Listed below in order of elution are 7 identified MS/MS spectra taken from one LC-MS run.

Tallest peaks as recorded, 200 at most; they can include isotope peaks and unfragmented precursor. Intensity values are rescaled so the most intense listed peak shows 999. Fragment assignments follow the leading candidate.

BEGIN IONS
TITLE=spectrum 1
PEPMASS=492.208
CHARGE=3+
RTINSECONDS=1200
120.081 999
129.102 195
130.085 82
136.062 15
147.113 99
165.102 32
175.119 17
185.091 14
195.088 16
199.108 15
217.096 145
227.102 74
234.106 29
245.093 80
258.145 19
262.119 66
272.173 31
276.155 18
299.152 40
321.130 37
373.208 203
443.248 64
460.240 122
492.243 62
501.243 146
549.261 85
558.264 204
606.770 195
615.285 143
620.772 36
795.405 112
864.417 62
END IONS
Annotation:
| m/z | ion |
|---|---|
| 120.081 | immonium F |
| 558.264 | y11-H3PO4²⁺ |
| 373.208 | y3 |
| 129.102 | y1-H2O |
| 501.243 | y9-H3PO4²⁺ |
| 615.285 | y12-H3PO4²⁺ |
| 460.240 | y4 |
| 795.405 | y7 |
| 147.113 | y1 |
| 130.085 | y1-NH3 |
| 245.093 | b2-NH3 |
| 227.102 | int PE |
| 262.119 | b2 |
| 864.417 | y8-H3PO4 |
| 299.152 | y5²⁺ |
| 258.145 | y2-H2O |
| 276.155 | y2 |
| 195.088 | int GH |
| 199.108 | int PT |
| 185.091 | int SP |
Best candidate: FNGGHS[+79.9663]PTHSPEK
How sure: very high
Cleavages seen: 7 of 12; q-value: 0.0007; Source protein: CD2-associated protein (CD2AP, Q9Y5K6)

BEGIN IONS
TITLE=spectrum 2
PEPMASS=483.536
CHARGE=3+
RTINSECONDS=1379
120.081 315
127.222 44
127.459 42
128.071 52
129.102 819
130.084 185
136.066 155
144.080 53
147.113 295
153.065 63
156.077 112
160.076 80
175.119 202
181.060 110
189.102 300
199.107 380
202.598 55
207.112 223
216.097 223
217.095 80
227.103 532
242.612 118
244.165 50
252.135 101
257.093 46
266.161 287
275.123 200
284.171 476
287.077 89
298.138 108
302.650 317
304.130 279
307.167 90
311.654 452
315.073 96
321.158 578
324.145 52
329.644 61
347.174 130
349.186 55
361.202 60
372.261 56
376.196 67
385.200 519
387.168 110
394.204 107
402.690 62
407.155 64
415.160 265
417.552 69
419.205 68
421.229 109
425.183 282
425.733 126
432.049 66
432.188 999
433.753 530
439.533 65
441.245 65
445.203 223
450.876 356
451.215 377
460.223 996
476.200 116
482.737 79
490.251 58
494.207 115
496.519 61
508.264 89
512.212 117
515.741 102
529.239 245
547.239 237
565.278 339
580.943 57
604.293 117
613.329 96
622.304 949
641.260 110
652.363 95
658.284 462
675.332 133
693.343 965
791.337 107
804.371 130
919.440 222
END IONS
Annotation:
| m/z | ion |
|---|---|
| 432.188 | b4-H3PO4 |
| 460.223 | y9²⁺ |
| 693.343 | y7 |
| 622.304 | y6 |
| 129.102 | y1-H2O |
| 227.103 | int PE |
| 284.171 | y2 |
| 658.284 | b6-H3PO4 |
| 311.654 | y6²⁺ |
| 199.107 | int PE-CO |
| 451.215 | y9-H2O²⁺ |
| 450.876 | prec-H3PO4³⁺ |
| 565.278 | y5 |
| 302.650 | y6-H2O²⁺ |
| 120.081 | immonium F |
| 147.113 | y1 |
| 266.161 | y2-H2O |
| 304.130 | b3-H3PO4 |
| 529.239 | b5-H3PO4 |
| 216.097 | int SQ |
| 919.440 | y9 |
| 275.123 | int HH |
| 130.084 | y1-NH3 |
| 675.332 | y7-H2O |
| 804.371 | y8-H2O |
| 347.174 | y7²⁺ |
| 604.293 | y6-H2O |
| 421.229 | y3 |
| 298.138 | int PEA |
| 515.741 | y10-NH3²⁺ |
| 315.073 | b2 |
| 287.077 | a2 |
| 508.264 | y4 |
| 217.095 | b2-H3PO4 |
| 402.690 | y8-H2O²⁺ |
| 490.251 | y4-H2O |
Best candidate: S[+79.9663]FSQPEAGGSHHK
How sure: high
Cleavages seen: 9 of 12; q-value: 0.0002; Source protein: Heterogeneous nuclear ribonucleoprotein L-like (HNRNPLL, Q8WVV9)

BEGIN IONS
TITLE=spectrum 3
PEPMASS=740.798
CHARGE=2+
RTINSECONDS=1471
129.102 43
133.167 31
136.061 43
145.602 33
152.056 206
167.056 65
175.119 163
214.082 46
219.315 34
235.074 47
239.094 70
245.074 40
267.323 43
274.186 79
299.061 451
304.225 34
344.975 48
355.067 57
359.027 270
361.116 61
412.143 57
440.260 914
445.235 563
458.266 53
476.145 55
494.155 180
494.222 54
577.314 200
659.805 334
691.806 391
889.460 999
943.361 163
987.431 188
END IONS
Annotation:
| m/z | ion |
|---|---|
| 889.460 | y9-H3PO4 |
| 440.260 | y4-H3PO4 |
| 445.235 | y9-H3PO4²⁺ |
| 691.806 | prec-H3PO4²⁺ |
| 577.314 | y5-H3PO4 |
| 987.431 | y9 |
| 494.155 | b5 |
| 943.361 | b10 |
| 175.119 | y1 |
| 274.186 | y2 |
| 361.116 | b4-H2O |
| 476.145 | b5-H2O |
| 494.222 | y9²⁺ |
| 235.074 | int SM[+15.9949] |
| 214.082 | b3-H2O |
Best candidate: SGSM[+15.9949]DPSGAHPS[+79.9663]VR
How sure: high
Cleavages seen: 4 of 13; Source protein: KH domain-containing, RNA-binding, signal transduction-associated protein 1 (KHDRBS1, Q07666)

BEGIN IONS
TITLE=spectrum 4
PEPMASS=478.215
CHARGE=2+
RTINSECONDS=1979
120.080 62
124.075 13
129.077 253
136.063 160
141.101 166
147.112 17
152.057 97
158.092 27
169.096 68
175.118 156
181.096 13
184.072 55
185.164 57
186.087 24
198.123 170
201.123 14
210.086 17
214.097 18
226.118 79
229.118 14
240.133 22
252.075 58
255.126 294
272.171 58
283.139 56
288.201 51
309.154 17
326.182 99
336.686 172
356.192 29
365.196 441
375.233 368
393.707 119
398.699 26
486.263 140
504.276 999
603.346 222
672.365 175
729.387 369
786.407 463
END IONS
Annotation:
| m/z | ion |
|---|---|
| 504.276 | y4 |
| 786.407 | y8-H3PO4 |
| 365.196 | y7-H3PO4²⁺ |
| 729.387 | y7-H3PO4 |
| 375.233 | y3 |
| 603.346 | y5 |
| 672.365 | y6-H3PO4 |
| 336.686 | y6-H3PO4²⁺ |
| 175.118 | y1 |
| 486.263 | y4-H2O |
| 393.707 | y8-H3PO4²⁺ |
| 288.201 | y2 |
| 158.092 | a3 |
| 186.087 | b3 |
| 229.118 | int VE |
| 201.123 | int SL |
Best candidate: AGGS[+79.9663]VESLR
How sure: very high
Cleavages seen: 6 of 8; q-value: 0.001; Source protein: SAM and SH3 domain-containing protein 1 (SASH1, O94885)

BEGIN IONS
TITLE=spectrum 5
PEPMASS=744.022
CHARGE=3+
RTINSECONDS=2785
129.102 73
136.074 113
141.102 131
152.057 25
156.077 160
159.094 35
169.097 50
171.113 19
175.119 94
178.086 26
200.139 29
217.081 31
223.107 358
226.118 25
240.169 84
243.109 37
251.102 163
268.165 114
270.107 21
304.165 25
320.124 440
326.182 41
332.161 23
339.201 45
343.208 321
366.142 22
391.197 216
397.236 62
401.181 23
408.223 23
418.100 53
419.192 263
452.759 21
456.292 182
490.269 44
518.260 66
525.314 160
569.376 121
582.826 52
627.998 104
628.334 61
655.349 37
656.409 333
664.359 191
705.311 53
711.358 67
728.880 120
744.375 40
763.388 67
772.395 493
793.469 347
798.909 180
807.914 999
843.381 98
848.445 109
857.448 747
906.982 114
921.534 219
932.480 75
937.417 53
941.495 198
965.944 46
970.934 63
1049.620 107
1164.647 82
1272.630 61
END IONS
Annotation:
| m/z | ion |
|---|---|
| 807.914 | y14²⁺ |
| 857.448 | y15²⁺ |
| 772.395 | y13²⁺ |
| 320.124 | b3-H3PO4 |
| 223.107 | a2 |
| 793.469 | y7 |
| 656.409 | y6 |
| 343.208 | y3 |
| 419.192 | b4-H3PO4 |
| 941.495 | y17-H3PO4²⁺ |
| 664.359 | y11²⁺ |
| 456.292 | y4 |
| 798.909 | y14-H2O²⁺ |
| 251.102 | b2 |
| 525.314 | y9²⁺ |
| 141.102 | int PA-CO |
| 569.376 | y5 |
| 728.880 | y12²⁺ |
| 906.982 | y16²⁺ |
| 136.074 | immonium Y |
| 848.445 | y15-H2O²⁺ |
| 1049.620 | y9 |
| 175.119 | y1 |
| 1164.647 | y10 |
| 711.358 | prec-H3PO4³⁺ |
| 763.388 | y13-H2O²⁺ |
| 518.260 | b5-H3PO4 |
| 397.236 | y7²⁺ |
| 418.100 | b3 |
| 582.826 | y10²⁺ |
| 169.097 | int PA |
| 326.182 | y3-NH3 |
| 655.349 | y11-H2O²⁺ |
| 217.081 | int SE |
| 366.142 | int S[+79.9663]VV |
| 171.113 | int VA |
Best candidate: SYS[+79.9663]VVASEYDKQHSILPAR
How sure: very high
Cleavages seen: 15 of 18; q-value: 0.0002; Source protein: E3 ubiquitin-protein ligase MYCBP2 (MYCBP2, O75592)

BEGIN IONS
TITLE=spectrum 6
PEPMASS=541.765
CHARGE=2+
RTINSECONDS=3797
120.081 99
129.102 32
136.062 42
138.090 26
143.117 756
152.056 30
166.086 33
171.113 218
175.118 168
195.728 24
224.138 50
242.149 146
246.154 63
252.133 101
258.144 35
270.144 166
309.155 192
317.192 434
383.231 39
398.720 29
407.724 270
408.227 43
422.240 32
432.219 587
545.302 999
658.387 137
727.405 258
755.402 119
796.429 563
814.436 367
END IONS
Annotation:
| m/z | ion |
|---|---|
| 545.302 | y5 |
| 143.117 | a2 |
| 432.219 | y4 |
| 317.192 | y3 |
| 814.436 | y8-H3PO4 |
| 407.724 | y8-H3PO4²⁺ |
| 727.405 | y7-H3PO4 |
| 171.113 | b2 |
| 175.118 | y1 |
| 658.387 | y6 |
| 246.154 | y2 |
| 408.227 | y8-H3PO4²⁺ 13C |
| 258.144 | b3 |
Best candidate: GLSS[+79.9663]ILDAAR
How sure: very high
Cleavages seen: 8 of 9; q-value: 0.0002; Source protein: Rho guanine nucleotide exchange factor 1 (ARHGEF1, Q92888)

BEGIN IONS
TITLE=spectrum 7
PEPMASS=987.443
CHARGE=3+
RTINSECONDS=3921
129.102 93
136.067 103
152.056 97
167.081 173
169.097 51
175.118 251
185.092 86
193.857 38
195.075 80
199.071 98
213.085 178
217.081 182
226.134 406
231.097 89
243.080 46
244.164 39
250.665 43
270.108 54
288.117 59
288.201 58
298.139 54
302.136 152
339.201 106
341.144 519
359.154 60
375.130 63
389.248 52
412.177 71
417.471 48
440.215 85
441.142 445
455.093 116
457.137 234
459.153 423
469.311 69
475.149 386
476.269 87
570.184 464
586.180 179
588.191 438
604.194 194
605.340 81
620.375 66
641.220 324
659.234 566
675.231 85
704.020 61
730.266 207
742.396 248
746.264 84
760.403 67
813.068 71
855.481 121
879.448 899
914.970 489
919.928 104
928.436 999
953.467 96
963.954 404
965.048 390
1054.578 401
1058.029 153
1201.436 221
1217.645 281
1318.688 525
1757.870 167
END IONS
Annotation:
| m/z | ion |
|---|---|
| 928.436 | y15²⁺ |
| 879.448 | y15-H3PO4²⁺ |
| 659.234 | b6-NH3 |
| 1318.688 | y11-H3PO4 |
| 341.144 | int PQD |
| 914.970 | y16-H3PO4²⁺ |
| 588.191 | b5-NH3 |
| 459.153 | b4-NH3 |
| 963.954 | y16²⁺ |
| 1054.578 | y9-H3PO4 |
| 1217.645 | y10-H3PO4 |
| 175.118 | y1 |
| 742.396 | y6-H3PO4 |
| 730.266 | b7-NH3 |
| 217.081 | int DT |
| 213.085 | int TE-H2O |
| 855.481 | y7-H3PO4 |
| 919.928 | y15-NH3²⁺ |
| 199.071 | int DT-H2O |
| 231.097 | int TE |
| 440.215 | int PQDV |
| 605.340 | y5-H3PO4 |
| 412.177 | y6-NH3²⁺ |
| 375.130 | b3 |
| 359.154 | int AASE |
| 288.117 | int ASE |
| 288.201 | y2 |
| 298.139 | int EAP |
| 270.108 | int ASE-H2O |
| 389.248 | y3 |
| 169.097 | int AP |
| 243.080 | b2-NH3 |
Best candidate: QMDTEAAASEAPQDVTYAQLHS[+79.9663]FTLR
How sure: high
Other contenders: QMDTEAAASEAPQDVTYAQLHSFT[+79.9663]LR, very low
The peaks do not settle the modification site.
Cleavages seen: 6 of 25; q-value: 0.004; Source protein: Leukocyte immunoglobulin-like receptor subfamily B member 4 (LILRB4, Q8NHJ6)

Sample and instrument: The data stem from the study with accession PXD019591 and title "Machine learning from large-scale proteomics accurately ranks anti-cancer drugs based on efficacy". The sample was taken from Homo sapiens. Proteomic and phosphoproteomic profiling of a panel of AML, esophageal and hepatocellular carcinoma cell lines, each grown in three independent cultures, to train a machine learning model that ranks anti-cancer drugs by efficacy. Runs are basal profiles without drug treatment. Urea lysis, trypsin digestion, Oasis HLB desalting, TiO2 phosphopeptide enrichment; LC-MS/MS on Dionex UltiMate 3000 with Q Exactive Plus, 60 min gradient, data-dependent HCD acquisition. Experimental condition: material: cancer cell line. The proteins had been digested by trypsin. The instrument in this experiment was Q Exactive Plus.